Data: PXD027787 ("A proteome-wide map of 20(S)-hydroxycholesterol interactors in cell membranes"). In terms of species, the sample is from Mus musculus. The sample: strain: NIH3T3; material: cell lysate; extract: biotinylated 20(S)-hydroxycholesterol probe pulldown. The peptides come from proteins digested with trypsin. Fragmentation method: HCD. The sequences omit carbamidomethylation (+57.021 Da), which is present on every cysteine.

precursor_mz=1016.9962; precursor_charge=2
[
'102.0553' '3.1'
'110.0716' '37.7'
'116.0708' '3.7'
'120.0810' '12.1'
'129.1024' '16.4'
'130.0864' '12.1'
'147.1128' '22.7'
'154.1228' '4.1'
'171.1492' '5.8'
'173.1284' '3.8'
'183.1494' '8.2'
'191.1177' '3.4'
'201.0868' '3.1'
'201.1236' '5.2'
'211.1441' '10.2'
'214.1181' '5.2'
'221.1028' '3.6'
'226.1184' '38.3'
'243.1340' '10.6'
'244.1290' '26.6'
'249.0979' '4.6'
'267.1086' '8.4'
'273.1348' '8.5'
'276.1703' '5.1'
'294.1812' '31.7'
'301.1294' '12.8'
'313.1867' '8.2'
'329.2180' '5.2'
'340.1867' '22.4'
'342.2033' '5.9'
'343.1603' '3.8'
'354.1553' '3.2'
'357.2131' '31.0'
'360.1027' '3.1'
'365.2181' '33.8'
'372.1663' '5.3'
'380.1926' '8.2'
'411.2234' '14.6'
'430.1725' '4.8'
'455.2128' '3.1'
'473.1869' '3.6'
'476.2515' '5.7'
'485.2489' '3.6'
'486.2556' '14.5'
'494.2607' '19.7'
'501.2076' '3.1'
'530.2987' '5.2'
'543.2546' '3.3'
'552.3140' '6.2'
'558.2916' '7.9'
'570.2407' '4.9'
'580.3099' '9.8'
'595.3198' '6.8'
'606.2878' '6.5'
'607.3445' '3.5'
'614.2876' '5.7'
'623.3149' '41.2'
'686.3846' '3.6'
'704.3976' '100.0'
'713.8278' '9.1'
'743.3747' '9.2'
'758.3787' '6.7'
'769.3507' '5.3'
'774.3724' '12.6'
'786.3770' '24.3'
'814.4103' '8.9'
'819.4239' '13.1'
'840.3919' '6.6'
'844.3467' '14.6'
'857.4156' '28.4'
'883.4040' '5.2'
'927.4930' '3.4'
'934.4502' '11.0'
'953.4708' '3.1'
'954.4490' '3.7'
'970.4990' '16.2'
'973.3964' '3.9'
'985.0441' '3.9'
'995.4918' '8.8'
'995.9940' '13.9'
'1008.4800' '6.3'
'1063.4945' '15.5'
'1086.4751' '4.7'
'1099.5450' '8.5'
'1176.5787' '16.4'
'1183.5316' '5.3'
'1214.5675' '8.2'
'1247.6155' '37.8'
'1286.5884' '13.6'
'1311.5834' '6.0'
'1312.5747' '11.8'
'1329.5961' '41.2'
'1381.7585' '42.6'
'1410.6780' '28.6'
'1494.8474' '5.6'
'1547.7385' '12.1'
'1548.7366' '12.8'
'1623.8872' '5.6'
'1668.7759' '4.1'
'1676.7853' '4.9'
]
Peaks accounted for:
ion	m/z
y1 +K	147.1128
y2 +F	294.1812
y3 +A	365.2181
y4 +E	494.2607
y5 +L	607.3445
y6 +P	704.3976
y7 +D	819.4239
y8 +D	934.4502
y9 +E	1063.4945
y10 +L	1176.5787
y11 +A	1247.6155
y12 +Y	1410.6780
y13 +H	1547.7385
y13++	774.3724
y14 +E	1676.7853
b2 +(carb)-TV	244.1290
b3 +L	357.2131
b4 +E	486.2556
b5 +H	623.3149
b6 +Y	786.3770
b7 +A	857.4156
b8 +L	970.4990
b9 +E	1099.5450
b10 +D	1214.5675
b11 +D	1329.5961
b12++ +P	713.8278
b14 +LE	1668.7759
y1-H2O	129.1024
y1-NH3	130.0864
y2-H2O	276.1703
y4-H2O	476.2515
y6-H2O	686.3846
b2-H2O	226.1184
b11-H2O	1311.5834
a3	329.2180
a5	595.3198
a6	758.3787
p-NH3++	1008.4800
int. PL-CO	183.1494
int. EA	201.0868
int. PL	211.1441
int. LE	243.1340
int. EH-H2O	249.0979
int. EH	267.1086
int. HY-CO	273.1348
int. HY	301.1294
int. PLE	340.1867
int. VLE	342.2033
int. EDD	360.1027
int. HYA	372.1663
int. LEH	380.1926
int. PLEA	411.2234
int. EHY	430.1725
int. DPLE	455.2128
int. LEDD	473.1869
int. HYAL	485.2489
int. EHYA	501.2076
int. LEHY	543.2546
int. PLEAF	558.2916
imm E	102.0553
imm H	110.0716
imm F	120.0810
y13 13C	1548.7366
Match: (carb)-TVLEHYALEDDPLEAFK
How sure: highly likely
Modified residues: carbamylation on the N-terminus; Elemental formula: C92H137N21O31; Calculated mass: 2031.9789 Da; Precursor error: -0.5 ppm; Source protein: Mitochondrial import inner membrane translocase subunit TIM50 (Timm50, Q9D880); Protein's organism: Mus musculus; Measured neutral mass: 2031.978 Da